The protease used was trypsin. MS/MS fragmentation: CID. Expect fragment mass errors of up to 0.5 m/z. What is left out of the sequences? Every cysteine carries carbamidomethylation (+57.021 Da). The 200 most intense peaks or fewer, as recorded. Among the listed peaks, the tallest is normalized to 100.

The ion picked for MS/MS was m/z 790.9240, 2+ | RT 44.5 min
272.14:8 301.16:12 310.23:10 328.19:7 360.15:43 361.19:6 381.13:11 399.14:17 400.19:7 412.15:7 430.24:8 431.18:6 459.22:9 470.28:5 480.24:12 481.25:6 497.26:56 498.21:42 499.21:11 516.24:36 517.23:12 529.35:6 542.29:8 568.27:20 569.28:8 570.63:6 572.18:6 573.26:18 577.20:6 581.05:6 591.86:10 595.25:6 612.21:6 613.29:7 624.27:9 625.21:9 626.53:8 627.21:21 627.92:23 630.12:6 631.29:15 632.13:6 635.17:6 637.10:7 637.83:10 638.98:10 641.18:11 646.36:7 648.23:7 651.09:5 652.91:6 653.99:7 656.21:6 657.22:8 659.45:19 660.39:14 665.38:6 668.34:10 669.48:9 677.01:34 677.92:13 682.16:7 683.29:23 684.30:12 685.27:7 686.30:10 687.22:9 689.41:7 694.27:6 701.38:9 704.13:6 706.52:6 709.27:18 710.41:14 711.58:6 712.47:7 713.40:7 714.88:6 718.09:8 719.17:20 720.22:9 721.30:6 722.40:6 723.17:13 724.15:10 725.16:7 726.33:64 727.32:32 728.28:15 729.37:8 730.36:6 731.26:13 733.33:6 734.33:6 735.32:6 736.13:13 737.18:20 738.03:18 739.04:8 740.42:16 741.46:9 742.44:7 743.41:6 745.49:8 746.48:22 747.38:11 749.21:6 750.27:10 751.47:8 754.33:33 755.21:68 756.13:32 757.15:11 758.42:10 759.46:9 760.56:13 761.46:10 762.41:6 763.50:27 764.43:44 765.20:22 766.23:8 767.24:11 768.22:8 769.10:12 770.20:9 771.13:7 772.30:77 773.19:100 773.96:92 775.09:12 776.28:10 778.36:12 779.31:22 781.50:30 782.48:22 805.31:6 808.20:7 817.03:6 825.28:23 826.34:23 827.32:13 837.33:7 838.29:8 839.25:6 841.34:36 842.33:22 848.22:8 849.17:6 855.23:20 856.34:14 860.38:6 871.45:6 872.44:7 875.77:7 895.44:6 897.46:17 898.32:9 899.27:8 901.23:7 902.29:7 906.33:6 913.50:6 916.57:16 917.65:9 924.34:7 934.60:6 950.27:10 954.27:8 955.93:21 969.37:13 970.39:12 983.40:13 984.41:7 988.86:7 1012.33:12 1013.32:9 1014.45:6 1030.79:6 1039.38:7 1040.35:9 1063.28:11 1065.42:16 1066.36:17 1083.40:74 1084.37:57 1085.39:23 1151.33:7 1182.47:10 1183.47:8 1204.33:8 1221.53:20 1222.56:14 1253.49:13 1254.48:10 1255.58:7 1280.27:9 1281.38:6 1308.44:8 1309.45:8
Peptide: EVVAVNQDPLGVQGR (very strong)
Monoisotopic mass: 1579.8318 Da | Backbone bonds with an ion: 10 of 14 | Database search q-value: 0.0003 | Measured neutral mass: 1579.833 Da | Order taken from the database: E1-V2, P9-L10, Q13-R15
Assigned peaks:
mz,ion
360.15,y3
459.22,y4
516.24,y5
726.33,y7
841.34,y8
969.37,y9
1083.40,y10
1182.47,y11
591.86,y11++
1253.49,y12
677.01,y13++
328.19,b3
399.14,b4
740.42,b7
1221.53,b12
381.13,b4-H2O
480.24,b5-H2O
595.25,b6-NH3
722.40,b7-H2O
837.33,b8-H2O
838.29,b8-NH3
470.28,a5
781.50,parent-H2O++
361.19,y3 iso1
517.23,y5 iso1
727.32,y7 iso1
741.46,b7 iso1
842.33,y8 iso1
1084.37,y10 iso1
1183.47,y11 iso1
1222.56,b12 iso1
1254.48,y12 iso1